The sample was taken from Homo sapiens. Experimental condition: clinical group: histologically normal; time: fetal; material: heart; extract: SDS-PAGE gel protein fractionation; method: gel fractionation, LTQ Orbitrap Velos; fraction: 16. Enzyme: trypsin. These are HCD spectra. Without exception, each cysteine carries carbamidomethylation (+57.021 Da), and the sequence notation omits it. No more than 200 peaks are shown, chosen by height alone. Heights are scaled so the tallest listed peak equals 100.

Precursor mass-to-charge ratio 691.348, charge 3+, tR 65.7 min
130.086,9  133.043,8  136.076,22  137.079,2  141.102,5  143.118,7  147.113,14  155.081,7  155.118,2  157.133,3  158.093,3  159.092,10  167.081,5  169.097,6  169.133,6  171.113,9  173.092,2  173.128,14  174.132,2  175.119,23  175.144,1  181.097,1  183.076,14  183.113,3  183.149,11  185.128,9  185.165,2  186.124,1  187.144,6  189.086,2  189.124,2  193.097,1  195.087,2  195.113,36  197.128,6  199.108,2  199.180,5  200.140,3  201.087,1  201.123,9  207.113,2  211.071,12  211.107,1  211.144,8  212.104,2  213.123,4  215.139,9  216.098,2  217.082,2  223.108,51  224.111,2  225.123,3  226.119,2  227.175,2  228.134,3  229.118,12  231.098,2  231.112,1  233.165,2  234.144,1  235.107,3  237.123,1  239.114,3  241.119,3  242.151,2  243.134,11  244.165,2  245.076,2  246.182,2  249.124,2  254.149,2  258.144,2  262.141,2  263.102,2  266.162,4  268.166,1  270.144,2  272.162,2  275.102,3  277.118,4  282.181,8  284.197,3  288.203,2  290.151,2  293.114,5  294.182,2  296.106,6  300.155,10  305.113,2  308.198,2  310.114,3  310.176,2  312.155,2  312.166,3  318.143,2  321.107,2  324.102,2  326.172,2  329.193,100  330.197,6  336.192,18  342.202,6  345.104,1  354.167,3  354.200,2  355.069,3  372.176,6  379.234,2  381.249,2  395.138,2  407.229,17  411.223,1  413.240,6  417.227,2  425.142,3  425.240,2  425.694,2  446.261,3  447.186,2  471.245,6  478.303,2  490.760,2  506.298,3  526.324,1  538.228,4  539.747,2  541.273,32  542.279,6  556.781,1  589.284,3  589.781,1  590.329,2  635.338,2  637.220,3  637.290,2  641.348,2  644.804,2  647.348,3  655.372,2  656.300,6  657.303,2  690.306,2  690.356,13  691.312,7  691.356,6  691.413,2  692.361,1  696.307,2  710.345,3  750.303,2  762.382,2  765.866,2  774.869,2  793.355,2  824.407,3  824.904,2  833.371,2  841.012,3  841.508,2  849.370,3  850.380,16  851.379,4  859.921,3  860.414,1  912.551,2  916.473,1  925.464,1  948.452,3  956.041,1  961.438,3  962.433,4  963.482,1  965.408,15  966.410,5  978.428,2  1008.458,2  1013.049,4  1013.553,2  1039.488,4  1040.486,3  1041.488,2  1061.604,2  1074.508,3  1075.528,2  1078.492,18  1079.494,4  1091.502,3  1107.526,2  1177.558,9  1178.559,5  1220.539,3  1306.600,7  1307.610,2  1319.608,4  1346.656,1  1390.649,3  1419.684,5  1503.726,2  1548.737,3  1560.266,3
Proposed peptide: [+42.0106]-TPLAVELEVLDGHDPDPGR [confident, 99%]
Elemental formula: C90H142N24O32
Monoisotopic mass: 2071.0222 Da
Observed mass: 2071.022 Da
Residues whose order the peaks leave open: T1-P2, P15-D16, P17-G18
Marked peaks:
* 329.193 = y3
* 223.108 = b2-H2O
* 541.273 = y5
* 175.119 = y1
* 1078.492 = y10
* 336.192 = b3-H2O
* 407.229 = b4-H2O
* 850.380 = y8
* 965.408 = y9
* 229.118 = int VE
* 183.149 = int PL-CO
* 243.134 = int EL
* 300.155 = int AVE
* 215.139 = int EL-CO
* 171.113 = int AV
* 201.123 = int VE-CO
* 185.128 = int LA
* 1177.558 = y11
* 211.144 = int PL
* 282.181 = int PLA
* 155.081 = int PG
* 143.118 = int AV-CO
* 1306.600 = y12
* 342.202 = int VEL
* 330.197 = y3 isotope
* 542.279 = y5 isotope
* 413.240 = int LAVE
* 656.300 = y6
* 372.176 = int ELE
* 471.245 = int VELE
* 1419.684 = y13
* 966.410 = y9 isotope
* 1178.559 = y11 isotope
* 851.379 = y8 isotope
* 1079.494 = y10 isotope
* 213.123 = a2
* 225.123 = int EL-H2O
* 1548.737 = y14
* 284.197 = int LAV
* 589.284 = y11^2+
* 859.921 = y16^2+
* 157.133 = int LA-CO
* 354.167 = int ELE-H2O
* 310.114 = int DGH
* 506.298 = b5-H2O
* 158.093 = y1-NH3
* 312.166 = y3-NH3
* 710.345 = y13^2+
* 425.142 = int DGHD
* 241.119 = b2
* 824.407 = y15^2+
* 224.111 = b2-H2O isotope
* 425.240 = b4
* 793.355 = y7
* 1307.610 = y12 isotope
* 539.747 = y10^2+
* 195.087 = int GH
* 635.338 = b6-H2O
* 354.200 = b3
* 774.869 = y14^2+
* 644.804 = y12-H2O^2+
* 765.866 = y14-H2O^2+
* 381.249 = int PLAV
* 425.694 = y8^2+
* 657.303 = y6 isotope
* 824.904 = y15^2+ isotope
* 211.107 = int VE-H2O
* 589.781 = y11^2+ isotope